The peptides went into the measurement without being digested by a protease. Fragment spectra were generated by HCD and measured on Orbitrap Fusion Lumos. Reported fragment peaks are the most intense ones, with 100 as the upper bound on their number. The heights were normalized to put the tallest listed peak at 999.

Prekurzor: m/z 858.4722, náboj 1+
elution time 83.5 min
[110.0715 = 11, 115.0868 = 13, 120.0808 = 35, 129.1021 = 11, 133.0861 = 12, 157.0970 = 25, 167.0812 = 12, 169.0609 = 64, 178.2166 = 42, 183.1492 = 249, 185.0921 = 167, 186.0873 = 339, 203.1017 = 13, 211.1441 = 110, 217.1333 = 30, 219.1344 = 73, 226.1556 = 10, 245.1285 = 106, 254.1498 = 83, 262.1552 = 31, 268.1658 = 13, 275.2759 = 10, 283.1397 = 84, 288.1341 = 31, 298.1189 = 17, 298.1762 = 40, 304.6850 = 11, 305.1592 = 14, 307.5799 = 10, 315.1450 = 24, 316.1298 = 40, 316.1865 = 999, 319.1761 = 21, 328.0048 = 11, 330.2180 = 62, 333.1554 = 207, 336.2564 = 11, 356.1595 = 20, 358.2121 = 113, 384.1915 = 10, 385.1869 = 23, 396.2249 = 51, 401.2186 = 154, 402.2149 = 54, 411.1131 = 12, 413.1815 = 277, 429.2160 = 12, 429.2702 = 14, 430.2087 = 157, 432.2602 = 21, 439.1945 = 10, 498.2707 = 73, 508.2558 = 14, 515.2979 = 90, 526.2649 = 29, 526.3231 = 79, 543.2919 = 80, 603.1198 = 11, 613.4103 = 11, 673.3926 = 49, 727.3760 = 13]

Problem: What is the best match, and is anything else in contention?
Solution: GQFPIPSI
Certainty: 99%

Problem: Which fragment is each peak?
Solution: 120.0808: imm. F; 157.0970: int(PS-CO); 167.0812: int(PS-H2O); 183.1492: int(PI-CO); 185.0921: int(PS); 186.0873: b2; 211.1441: int(PI); 217.1333: int(FP-CO); 219.1344: y2; 245.1285: int(FP); 298.1762: y3-H2O; 305.1592: a3; 316.1865: y3; 333.1554: b3; 358.2121: int(FPI); 402.2149: a4; 413.1815: b4-NH3; 429.2702: y4; 430.2087: b4; 515.2979: a5; 526.2649: b5-NH3; 526.3231: y5; 543.2919: b5; 673.3926: y6; 727.3760: b7

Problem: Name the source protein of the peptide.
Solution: Leukocyte immunoglobulin-like receptor subfamily A member 1 (LILRA1, O75019), residues 81 to 88 (not unique: other genes encoding it, 2).

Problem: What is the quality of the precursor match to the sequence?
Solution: m/z (calc) = 858.4720; error = +0.3 ppm.